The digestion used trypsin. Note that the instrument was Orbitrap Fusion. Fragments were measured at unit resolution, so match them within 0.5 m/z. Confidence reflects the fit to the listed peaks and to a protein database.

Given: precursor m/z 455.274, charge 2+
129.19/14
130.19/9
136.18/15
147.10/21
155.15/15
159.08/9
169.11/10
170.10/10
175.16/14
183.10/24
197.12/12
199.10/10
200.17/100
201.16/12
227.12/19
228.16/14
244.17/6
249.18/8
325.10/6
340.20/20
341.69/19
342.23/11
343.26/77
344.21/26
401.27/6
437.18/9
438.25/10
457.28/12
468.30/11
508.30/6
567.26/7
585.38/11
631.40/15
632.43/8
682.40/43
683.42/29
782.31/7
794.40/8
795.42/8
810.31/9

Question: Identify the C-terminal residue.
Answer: The residue is lysine (K).

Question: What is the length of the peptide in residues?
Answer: Residues: 8.

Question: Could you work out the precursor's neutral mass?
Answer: Multiplying (m/z − 1.00728) by 2 gives a neutral mass of 908.533 Da.

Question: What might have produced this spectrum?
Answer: NLPELPVK
Conf.: very strong, 99%

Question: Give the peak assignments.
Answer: y1 +K = 147.10, y3 +PV = 343.26, y5 +EL = 585.38, y6 +P = 682.40, y6^2 = 341.69, b3 +NLP = 325.10, b5 +EL = 567.26, y1-H2O = 129.19, b4-NH3 = 437.18, a2 = 200.17

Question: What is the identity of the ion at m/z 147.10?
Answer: That peak, m/z 147.10, is y1: the last residue (K), charge 1+.

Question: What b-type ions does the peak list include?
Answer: b3 and b5.